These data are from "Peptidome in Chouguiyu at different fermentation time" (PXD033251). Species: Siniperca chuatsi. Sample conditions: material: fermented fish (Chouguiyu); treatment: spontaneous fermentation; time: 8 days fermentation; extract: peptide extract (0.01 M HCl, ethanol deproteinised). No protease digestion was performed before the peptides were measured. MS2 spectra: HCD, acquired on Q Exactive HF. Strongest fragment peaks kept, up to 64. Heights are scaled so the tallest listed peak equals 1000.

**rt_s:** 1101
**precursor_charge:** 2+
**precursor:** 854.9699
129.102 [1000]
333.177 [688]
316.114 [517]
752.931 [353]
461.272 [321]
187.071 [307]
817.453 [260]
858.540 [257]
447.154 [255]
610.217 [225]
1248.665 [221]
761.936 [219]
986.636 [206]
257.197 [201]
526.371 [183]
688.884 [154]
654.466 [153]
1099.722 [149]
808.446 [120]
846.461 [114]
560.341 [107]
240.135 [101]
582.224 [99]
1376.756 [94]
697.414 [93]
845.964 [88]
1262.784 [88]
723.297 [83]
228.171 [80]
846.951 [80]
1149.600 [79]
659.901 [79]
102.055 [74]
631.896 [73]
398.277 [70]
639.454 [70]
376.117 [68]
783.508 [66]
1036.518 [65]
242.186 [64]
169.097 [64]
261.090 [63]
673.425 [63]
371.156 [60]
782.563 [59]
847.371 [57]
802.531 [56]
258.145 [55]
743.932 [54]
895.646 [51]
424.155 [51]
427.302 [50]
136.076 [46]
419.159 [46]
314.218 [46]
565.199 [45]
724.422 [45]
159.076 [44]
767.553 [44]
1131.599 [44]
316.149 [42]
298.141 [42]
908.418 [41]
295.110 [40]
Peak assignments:
* 333.177 = y3 +KEG
* 461.272 = y4 +K
* 560.341 = y5 +V
* 673.425 = y6 +L
* 858.540 = y8 +GK
* 986.636 = y9 +K
* 1099.722 = y10 +L
* 1262.784 = y11 +Y
* 631.896 = y11++
* 697.414 = y12++ +M
* 761.936 = y13++ +E
* 187.071 = b2 +AD
* 316.114 = b3 +E
* 447.154 = b4 +M
* 610.217 = b5 +Y
* 723.297 = b6 +L
* 908.418 = b8 +KG
* 1036.518 = b9 +K
* 1149.600 = b10 +L
* 1248.665 = b11 +V
* 1376.756 = b12 +K
* 688.884 = b12++
* 752.931 = b13++ +K
* 817.453 = b14++ +E
* 316.149 = y3-NH3
* 783.508 = y7-H2O
* 743.932 = b13-H2O++
* 808.446 = b14-H2O++
* 159.076 = a2
* 419.159 = a4
* 582.224 = a5
* 845.964 = prec-H2O++
* 846.461 = prec-NH3++
* 228.171 = int VK
* 240.135 = int KE-H2O
* 242.186 = int LK
* 257.197 = int KK
* 258.145 = int KE
* 261.090 = int EM
* 295.110 = int MY
* 314.218 = int KGK
* 376.117 = int DEM
* 398.277 = int GKLV
* 424.155 = int EMY
* 427.302 = int LKGK
* 102.055 = E immonium
* 136.076 = Y immonium
Peptide candidates:
  ADEMYLKGKLVKKEG, 99%
Molecular formula: C76H129N19O23S
Mass error: +1.3 ppm
Intensity explained: 76%
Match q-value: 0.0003